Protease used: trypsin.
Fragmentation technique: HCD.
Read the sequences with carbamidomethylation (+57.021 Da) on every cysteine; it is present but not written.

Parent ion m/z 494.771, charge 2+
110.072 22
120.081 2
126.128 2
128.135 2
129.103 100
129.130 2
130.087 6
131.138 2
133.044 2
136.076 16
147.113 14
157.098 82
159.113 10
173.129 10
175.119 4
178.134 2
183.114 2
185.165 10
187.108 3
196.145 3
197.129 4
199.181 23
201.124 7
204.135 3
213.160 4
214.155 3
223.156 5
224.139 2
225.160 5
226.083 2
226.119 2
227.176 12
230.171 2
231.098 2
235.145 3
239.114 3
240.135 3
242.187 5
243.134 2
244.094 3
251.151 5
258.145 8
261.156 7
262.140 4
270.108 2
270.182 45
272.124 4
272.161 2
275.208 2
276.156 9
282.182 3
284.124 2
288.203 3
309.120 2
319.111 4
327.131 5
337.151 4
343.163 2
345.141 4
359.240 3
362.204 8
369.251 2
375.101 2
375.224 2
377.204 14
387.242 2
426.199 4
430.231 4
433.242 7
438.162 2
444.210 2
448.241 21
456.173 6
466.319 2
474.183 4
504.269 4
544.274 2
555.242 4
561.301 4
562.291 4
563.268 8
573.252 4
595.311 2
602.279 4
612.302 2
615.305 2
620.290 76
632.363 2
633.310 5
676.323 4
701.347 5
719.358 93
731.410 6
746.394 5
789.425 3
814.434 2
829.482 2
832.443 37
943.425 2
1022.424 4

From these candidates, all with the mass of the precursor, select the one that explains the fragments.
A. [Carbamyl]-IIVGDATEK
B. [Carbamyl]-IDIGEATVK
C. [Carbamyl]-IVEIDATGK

Answer: A ([Carbamyl]-IIVGDATEK). Matches among the b and y ions: 11 for A, 4 for B and 4 for C.

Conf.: 99%
Peak annotations: {"a(1)": 129.103, "y(1)-NH3": 130.087, "y(1)": 147.113, "b(1)": 157.098, "internal IV-CO": 185.165, "internal IV": 213.160, "internal TE": 231.098, "a(2)": 242.187, "internal GDA": 244.094, "y(2)-H2O": 258.145, "b(2)": 270.182, "internal VGD": 272.124, "y(2)": 276.156, "internal VGDA": 343.163, "internal GDAT": 345.141, "b(3)": 369.251, "y(3)": 377.204, "y(4)-H2O": 430.231, "y(4)": 448.241, "y(5)": 563.268, "y(6)-H2O": 602.279, "y(6)": 620.290, "y(7)-H2O": 701.347, "y(7)": 719.358, "y(8)-H2O": 814.434, "y(8)": 832.443}